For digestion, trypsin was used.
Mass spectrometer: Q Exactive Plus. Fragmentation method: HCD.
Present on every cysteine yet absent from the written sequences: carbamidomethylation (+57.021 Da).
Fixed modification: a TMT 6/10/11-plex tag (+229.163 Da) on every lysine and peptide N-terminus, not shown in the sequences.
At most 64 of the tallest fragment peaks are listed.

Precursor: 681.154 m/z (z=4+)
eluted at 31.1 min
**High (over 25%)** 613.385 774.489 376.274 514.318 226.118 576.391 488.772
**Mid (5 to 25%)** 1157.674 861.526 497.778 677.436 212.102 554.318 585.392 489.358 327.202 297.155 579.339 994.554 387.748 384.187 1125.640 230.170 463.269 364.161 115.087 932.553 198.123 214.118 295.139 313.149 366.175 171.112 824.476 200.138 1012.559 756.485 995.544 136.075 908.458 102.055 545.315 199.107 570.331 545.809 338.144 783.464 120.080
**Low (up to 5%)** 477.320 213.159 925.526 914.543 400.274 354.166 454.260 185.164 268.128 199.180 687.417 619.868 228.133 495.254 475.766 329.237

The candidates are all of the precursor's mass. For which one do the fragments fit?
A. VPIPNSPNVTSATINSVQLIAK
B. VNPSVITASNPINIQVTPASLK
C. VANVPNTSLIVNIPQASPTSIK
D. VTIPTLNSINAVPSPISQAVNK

VANVPNTSLIVNIPQASPTSIK, option C.

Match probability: 99%
Assignments:
* 171.112 = PT-CO internal
* 185.164 = IV-CO internal
* 198.123 = PQ-CO internal
* 199.107 = PT internal
* 200.138 = NI-CO internal
* 212.102 = PN internal
* 213.159 = IV internal
* 214.118 = NV internal
* 226.118 = PQ internal
* 228.133 = NI internal
* 230.170 = intact tag
* 295.139 = PNT-H2O internal
* 297.155 = PQA internal
* 313.149 = PNT internal
* 327.202 = IVN internal
* 329.237 = b1+
* 376.274 = y1+
* 384.187 = PQAS internal
* 387.748 = y5++
* 400.274 = b2+
* 489.358 = y2+
* 514.318 = b3+
* 570.331 = y9-H2O++
* 576.391 = y3+
* 579.339 = y9++
* 585.392 = a4+
* 613.385 = b4+
* 677.436 = y4+
* 756.485 = y5-H2O+
* 774.489 = y5+
* 824.476 = b6+
* 861.526 = y6+
* 914.543 = y7-H2O+
* 925.526 = b7+
* 932.553 = y7+
* 994.554 = b8-H2O+
* 1012.559 = b8+
* 1125.640 = b9+
* 1157.674 = y9+